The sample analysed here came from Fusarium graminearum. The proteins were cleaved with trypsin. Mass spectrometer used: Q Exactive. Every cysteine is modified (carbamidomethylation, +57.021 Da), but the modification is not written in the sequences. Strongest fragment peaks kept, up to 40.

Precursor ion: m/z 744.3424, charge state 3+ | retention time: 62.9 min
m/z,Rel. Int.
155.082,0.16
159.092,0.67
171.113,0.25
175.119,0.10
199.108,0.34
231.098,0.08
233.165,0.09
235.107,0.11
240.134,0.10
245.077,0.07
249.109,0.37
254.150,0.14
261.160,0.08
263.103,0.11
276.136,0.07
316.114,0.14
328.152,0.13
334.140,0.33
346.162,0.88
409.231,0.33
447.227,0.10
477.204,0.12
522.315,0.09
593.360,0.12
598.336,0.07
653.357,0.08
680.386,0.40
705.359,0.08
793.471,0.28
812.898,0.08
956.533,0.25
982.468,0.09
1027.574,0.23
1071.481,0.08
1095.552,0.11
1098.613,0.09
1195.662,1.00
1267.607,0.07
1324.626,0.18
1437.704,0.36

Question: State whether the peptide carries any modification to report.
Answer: No modifications to list.

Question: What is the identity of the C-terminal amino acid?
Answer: E, that is, glutamate.

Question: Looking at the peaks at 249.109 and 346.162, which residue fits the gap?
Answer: Gap of 97.053 observed, consistent with residue mass 97.053 for proline (P).

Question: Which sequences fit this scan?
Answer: GPVIEDAHYLGDGLWMMPTE, 99%

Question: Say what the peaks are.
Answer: b(2) (155.08) | immonium W (159.09) | y(2)-H2O (231.10) | y(2) (249.11) | b(3) (254.15) | internal-EDA (316.11) | y(3)-H2O (328.15) | y(3) (346.16) | y(4) (477.20) | b(9) (982.47) | b(10) (1095.55) | b(12) (1267.61) | b(13) (1324.63) | b(14) (1437.70)
Probably co-isolated: ADFLAEDFQPAAYLSALPHR (3+, m/z 744.71): y(1) (175.12) | b(3) (334.14) | y(3) (409.23) | b(4) (447.23) | y(4) (522.32) | y(6) (680.39) | y(7) (793.47) | y(8) (956.53) | y(9) (1027.57) | y(10) (1098.61) | y(11) (1195.66)